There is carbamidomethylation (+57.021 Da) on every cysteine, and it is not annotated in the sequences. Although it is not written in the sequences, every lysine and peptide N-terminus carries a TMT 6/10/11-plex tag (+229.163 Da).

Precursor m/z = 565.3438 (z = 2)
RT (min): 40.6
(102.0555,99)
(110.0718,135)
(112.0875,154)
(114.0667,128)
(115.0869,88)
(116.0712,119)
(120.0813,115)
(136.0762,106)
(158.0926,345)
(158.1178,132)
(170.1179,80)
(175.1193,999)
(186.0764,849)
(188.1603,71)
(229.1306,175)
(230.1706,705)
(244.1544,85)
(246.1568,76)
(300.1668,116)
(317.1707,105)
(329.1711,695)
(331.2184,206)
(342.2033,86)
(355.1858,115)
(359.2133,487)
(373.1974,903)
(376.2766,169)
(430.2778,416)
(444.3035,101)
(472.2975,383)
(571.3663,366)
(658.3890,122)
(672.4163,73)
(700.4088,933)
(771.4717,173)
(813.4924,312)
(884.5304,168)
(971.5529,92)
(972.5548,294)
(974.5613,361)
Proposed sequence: Q(+0.98)LVEIAAR
Chance of being right: 99%
Modifications: deamidation on Q1
Precursor mass error: +2.2 ppm
Matched intensity: 58%
Bond coverage: 7 of 7
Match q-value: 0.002
Neutral mass: 1128.673 Da
Peaks accounted for:
102.0555,E immonium
112.0875,R-NH3 immonium
158.0926,y1-NH3
175.1193,y1
229.1306,y2-NH3
230.1706,cleaved tag
246.1568,y2
300.1668,y3-NH3
331.2184,a1
342.2033,LVE internal
359.2133,b1
430.2778,y4
444.3035,a2
472.2975,b2
571.3663,b3
658.3890,y6
672.4163,a4
700.4088,b4
771.4717,y7
813.4924,b5
884.5304,b6

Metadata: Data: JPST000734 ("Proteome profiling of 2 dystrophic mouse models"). Biological source: Mus musculus. Sample conditions: strain: C57BL/6 background; material: tibialis anterior muscle; health: mixed: healthy and Duchenne muscular dystrophy models; time: 16 weeks of age; multiplexed genotypes: wild type, mdx, mdx52 (3 mice each); fraction: IEF fraction 45. The enzyme used for digestion was trypsin. Spectra from Q Exactive, fragmentation method HCD.